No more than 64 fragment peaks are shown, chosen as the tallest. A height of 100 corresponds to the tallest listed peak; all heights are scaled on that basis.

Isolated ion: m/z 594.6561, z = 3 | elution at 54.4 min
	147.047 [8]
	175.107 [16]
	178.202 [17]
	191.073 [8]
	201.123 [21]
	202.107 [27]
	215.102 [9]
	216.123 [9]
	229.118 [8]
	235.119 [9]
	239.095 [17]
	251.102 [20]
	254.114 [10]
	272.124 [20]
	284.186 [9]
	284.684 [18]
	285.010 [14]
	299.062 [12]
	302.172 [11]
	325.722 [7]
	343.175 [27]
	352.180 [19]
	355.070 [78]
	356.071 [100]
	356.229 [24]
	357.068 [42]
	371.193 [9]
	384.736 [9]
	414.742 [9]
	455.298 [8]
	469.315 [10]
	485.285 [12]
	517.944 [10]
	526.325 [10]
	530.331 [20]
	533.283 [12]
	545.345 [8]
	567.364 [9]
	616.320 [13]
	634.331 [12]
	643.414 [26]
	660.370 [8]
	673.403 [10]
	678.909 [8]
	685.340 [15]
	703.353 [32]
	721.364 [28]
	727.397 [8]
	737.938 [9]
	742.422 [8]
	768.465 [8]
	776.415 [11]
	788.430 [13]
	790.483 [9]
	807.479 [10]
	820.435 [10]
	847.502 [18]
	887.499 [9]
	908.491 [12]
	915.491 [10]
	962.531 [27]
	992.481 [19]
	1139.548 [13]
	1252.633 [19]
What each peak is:
- 175.107: y2 +VG
- 530.331: y6
- 643.414: y7 +L
- 790.483: y8 +F
- 847.502: y9 +G
- 962.531: y10 +D
- 235.119: b2 +HP
- 533.283: b5 +LAN
- 634.331: b6 +T
- 721.364: b7 +S
- 820.435: b8 +V
- 992.481: b10 +DG
- 1139.548: b11 +F
- 1252.633: b12 +L
- 616.320: b6-H2O
- 703.353: b7-H2O
- 352.180: b7-H2O 2+
- 272.124: int VDG
- 356.229: int KVGA
Candidate: HPLANTSVDGFLKVGAVG (confidence 99%)
Elemental formula: C80H128N22O24
Monoisotopic mass: 1780.9472 Da
Precursor mass error: -0.4 ppm
Intensity explained: 33%
Backbone bonds with an ion: 10 of 17
Source protein: Uncharacterized protein (LOC112291633, A9U1R6)
Location: 23-40
Protein's organism: Physcomitrium patens
Observed mass: 1780.946 Da

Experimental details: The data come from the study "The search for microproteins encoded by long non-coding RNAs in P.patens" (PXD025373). Sample from Physcomitrium patens. Conditions of this sample: material: gametophore; extract: endogenous peptides. No enzymatic digestion preceded the measurement of these peptides. Which instrument and fragmentation? Q Exactive HF and HCD.